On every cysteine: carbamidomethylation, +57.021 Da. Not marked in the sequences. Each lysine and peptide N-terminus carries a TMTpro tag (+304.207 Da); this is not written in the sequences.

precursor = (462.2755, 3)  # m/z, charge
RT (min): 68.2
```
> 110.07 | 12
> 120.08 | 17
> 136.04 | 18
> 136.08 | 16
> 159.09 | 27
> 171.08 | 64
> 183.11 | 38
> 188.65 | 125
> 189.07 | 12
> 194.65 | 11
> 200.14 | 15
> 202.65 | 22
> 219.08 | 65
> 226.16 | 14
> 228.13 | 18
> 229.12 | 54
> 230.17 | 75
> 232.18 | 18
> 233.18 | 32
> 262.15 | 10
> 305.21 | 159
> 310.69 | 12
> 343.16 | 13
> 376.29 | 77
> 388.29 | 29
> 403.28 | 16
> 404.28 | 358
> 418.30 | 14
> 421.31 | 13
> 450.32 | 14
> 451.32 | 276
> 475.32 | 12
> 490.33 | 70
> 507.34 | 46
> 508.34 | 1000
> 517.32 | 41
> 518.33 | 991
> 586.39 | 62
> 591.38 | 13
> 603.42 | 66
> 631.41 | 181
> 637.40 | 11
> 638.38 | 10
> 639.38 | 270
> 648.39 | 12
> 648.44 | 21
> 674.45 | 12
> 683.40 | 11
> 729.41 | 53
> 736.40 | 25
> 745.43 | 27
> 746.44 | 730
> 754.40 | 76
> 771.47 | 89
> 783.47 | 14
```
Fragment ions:
189.07	int(MG)
200.14	int(NL-CO)
226.16	y1²⁺
228.13	int(NL)
229.12	int(LD)
305.21	tag ion
343.16	int(NLD)
376.29	a1
404.28	b1
451.32	y1
490.33	a2
508.34	y2
518.33	b2
603.42	a3
631.41	b3
639.38	y3
729.41	b4-NH3
736.40	y4-H2O
746.44	b4
754.40	y4
Suggested sequence: VNLDMGK, 0.99
Formula: C48[13C]14H107N11[15N]4O17S
Calculated monoisotopic mass: 1383.8041 Da
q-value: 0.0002
Measured neutral mass: 1383.805 Da
Residues whose order the peaks leave open: none

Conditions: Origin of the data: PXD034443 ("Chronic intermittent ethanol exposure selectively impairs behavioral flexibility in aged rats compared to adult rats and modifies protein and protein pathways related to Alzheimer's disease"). The sample comes from Rattus norvegicus. enzyme=trypsin. The instrument in this experiment was Q Exactive HF.